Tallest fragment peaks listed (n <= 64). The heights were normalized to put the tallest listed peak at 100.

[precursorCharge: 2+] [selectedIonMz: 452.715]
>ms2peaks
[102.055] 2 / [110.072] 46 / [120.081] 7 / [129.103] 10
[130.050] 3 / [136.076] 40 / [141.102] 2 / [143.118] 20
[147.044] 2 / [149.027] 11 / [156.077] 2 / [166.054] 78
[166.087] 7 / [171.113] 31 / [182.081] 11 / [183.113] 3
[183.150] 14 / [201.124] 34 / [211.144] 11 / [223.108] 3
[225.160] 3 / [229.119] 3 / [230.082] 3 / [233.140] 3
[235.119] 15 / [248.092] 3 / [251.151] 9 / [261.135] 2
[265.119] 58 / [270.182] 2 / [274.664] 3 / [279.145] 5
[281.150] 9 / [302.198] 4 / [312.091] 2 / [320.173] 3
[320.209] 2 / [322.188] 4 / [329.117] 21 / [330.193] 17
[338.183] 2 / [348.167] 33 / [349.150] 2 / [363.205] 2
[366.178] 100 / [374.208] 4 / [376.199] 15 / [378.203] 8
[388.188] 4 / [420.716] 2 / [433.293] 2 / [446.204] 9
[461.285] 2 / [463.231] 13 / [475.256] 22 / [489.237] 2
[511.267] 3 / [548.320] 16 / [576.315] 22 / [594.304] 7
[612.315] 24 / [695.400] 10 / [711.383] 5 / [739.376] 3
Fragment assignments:
b3	366.178
y1	166.054
y2-64	265.119
immonium H	110.072
immonium Y	136.076
a2	201.124
b3-18	348.167
y5-64	612.315
b5	576.315
y4-64	475.256
y2	329.117
a5	548.320
internal-HP	235.119
internal-PI-28	183.150
b4	463.231
internal-PI	211.144
internal-LH	251.151
y3-64	378.203
a6	711.383
internal-PIY	374.208
b6	739.376
internal-HPIY	511.267
b2	229.119
p-64^2	420.716
y1-64	102.055
a3	338.183
internal-LHPI	461.285
Rank 1: DLHPIYM[Oxidation]
Reliability: very strong
Runners-up: nothing close
Chemical formula: C41H61N9O12S | Calculated monoisotopic mass: 903.4160 Da | Backbone bonds with an ion: 5 of 6 | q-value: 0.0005 | Protein's organism: Caenorhabditis elegans | Observed mass: 903.415 Da | Specificity: one end was not made by the enzyme | Order taken from the database: D1-L2

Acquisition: Taxon: Caenorhabditis elegans. The study asks whether the disordered C-terminal domain of the synaptonemal complex protein SYP-4 carries phosphorylation sites that regulate meiotic crossovers in C. elegans. HA-tagged SYP-4 was immunoprecipitated from meiotic nuclei of synchronised young adults (three biological replicates; two trypsin-digested, one chymotrypsin-digested) and analysed for phosphosites. There are no treatment or genotype comparisons. Conditions of this sample: strain: syp-4::ha(ie29); gfp::cosa-1(meIs8); genotype: HA-tagged SYP-4, GFP-tagged COSA-1; material: meiotic nuclei from germline; time: young adult (48 hours after L1); medium: peptone-enriched nematode growth medium with E. coli OP50; treatment: bait: anti-HA antibody (SYP-4::HA); extract: anti-HA immunoprecipitation, in-gel digestion. The proteins had been digested by chymotrypsin.